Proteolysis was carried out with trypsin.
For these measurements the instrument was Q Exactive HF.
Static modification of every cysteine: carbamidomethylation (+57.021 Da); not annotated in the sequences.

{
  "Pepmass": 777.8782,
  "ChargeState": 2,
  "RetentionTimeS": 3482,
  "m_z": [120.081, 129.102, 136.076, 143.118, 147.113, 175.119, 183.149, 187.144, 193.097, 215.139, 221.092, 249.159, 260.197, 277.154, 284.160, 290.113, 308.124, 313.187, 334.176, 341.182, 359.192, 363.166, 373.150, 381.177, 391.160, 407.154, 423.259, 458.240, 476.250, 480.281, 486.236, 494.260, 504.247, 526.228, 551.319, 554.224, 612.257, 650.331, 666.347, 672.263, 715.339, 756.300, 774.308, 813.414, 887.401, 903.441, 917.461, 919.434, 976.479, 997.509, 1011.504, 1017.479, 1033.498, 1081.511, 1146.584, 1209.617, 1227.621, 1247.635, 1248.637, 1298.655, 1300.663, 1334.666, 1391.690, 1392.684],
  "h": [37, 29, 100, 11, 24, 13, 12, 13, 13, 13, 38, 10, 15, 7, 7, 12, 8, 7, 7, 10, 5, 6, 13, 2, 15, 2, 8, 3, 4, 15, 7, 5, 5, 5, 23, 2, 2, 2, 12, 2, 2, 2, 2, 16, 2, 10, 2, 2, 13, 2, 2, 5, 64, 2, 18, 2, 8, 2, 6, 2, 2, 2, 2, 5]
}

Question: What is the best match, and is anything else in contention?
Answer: YGSTLGYFDAGYLK
Match confidence: 0.99
Could also be: -

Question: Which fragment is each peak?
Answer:
136.076 Imm-Y
1033.498 y9
221.092 b2
120.081 Imm-F
129.102 y1-H2O
147.113 y1
551.319 y5
1146.584 y10
813.414 y7
391.160 b4-H2O
260.197 y2
480.281 y4
215.139 int. TL
976.479 y8
187.144 int. TL-CO
193.097 a2
666.347 y6
290.113 b3-H2O
249.159 int. YL-CO
308.124 b3
423.259 y3
334.176 int. LGY
277.154 int. YL
359.192 int. GSTL
504.247 b5-H2O
407.154 int. DAGY
1247.635 y11
1391.690 y13
1334.666 y12

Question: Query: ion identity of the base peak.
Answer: Peak m/z 136.076 -> Imm-Y: the immonium ion of tyrosine.